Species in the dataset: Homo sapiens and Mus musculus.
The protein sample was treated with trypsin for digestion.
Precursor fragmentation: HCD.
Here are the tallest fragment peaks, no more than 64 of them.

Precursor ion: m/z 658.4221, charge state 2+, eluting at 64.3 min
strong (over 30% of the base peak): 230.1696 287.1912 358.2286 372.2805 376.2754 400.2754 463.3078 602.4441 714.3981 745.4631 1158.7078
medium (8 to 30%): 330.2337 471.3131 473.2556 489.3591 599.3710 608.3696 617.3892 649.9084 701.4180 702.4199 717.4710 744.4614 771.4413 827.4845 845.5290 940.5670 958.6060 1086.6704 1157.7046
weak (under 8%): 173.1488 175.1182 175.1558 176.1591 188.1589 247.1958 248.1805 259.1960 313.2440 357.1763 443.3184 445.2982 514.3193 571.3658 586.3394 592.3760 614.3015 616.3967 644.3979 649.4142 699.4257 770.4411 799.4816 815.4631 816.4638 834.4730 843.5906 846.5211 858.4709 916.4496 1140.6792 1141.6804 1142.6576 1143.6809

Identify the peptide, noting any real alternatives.
(+229.16)-QLQDILK(+229.16)
Estimated confidence: 98%
Lower-ranked matches: n/a

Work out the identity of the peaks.
m/z 230.1696: cleaved tag
m/z 376.2754: y1
m/z 358.2286: b1
m/z 714.3981: b4
m/z 602.4441: y3
m/z 489.3591: y2
m/z 958.6060: y6
m/z 827.4845: b5
m/z 649.9084: prec-NH3²⁺
m/z 330.2337: a1
m/z 471.3131: b2
m/z 717.4710: y4
m/z 940.5670: b6
m/z 845.5290: y5
m/z 599.3710: b3
m/z 443.3184: a2
m/z 649.4142: prec-H2O²⁺
m/z 357.1763: int. LQD
m/z 799.4816: a5